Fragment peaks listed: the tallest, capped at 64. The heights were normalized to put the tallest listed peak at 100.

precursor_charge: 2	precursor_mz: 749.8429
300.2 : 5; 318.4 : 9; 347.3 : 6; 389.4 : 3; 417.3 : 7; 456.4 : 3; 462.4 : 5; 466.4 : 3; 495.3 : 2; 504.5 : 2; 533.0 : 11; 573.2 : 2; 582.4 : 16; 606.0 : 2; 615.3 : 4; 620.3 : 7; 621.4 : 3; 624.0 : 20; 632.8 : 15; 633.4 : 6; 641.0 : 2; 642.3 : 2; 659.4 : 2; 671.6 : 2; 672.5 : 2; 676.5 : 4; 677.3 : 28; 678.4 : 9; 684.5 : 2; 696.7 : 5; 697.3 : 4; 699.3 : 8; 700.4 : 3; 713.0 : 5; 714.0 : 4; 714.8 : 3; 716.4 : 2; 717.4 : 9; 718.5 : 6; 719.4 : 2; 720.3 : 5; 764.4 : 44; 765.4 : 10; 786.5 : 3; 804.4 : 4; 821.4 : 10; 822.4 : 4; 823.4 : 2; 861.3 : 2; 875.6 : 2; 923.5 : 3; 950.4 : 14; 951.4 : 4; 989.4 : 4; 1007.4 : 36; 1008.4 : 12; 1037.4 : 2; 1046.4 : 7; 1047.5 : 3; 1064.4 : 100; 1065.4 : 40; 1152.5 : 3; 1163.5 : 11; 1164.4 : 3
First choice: FSTVGGE(+57.02)SGSADTAR
Match probability: 75%
Next best: none of these 25%
Labelled peaks:
- 347.3: y(3)
- 417.3: b(4)-H2O
- 533.0: y(11) 2+
- 582.4: y(12) 2+
- 620.3: y(6)
- 621.4: y(6) isotope
- 624.0: y(13)-H2O 2+
- 632.8: y(13) 2+
- 659.4: y(7)-H2O
- 677.3: y(7)
- 678.4: y(7) isotope
- 717.4: b(7)-H2O
- 764.4: y(8)
- 765.4: y(8) isotope
- 804.4: b(8)-H2O
- 822.4: b(8)
- 823.4: b(8) isotope
- 861.3: b(9)-H2O
- 950.4: y(9)
- 951.4: y(9) isotope
- 989.4: y(10)-H2O
- 1007.4: y(10)
- 1008.4: y(10) isotope
- 1037.4: b(11)
- 1046.4: y(11)-H2O
- 1064.4: y(11)
- 1065.4: y(11) isotope
- 1152.5: b(12)
- 1163.5: y(12)
- 1164.4: y(12) isotope

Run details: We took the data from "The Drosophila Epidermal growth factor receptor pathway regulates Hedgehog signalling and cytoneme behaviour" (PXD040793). Derived from Drosophila melanogaster. Conditions of this sample: material: whole larvae; genotype: act-Gal4, Gal80ts > UAS-Ihog-RFP; treatment: RFP-Trap pull-down of Ihog-RFP; time: 18 h transgene expression; extract: RFP-Trap immunoprecipitate. The proteins were cleaved with trypsin. Fragmentation was carried out by CID, with LTQ Orbitrap Velos as the instrument. Expect fragment mass errors of up to 0.5 m/z.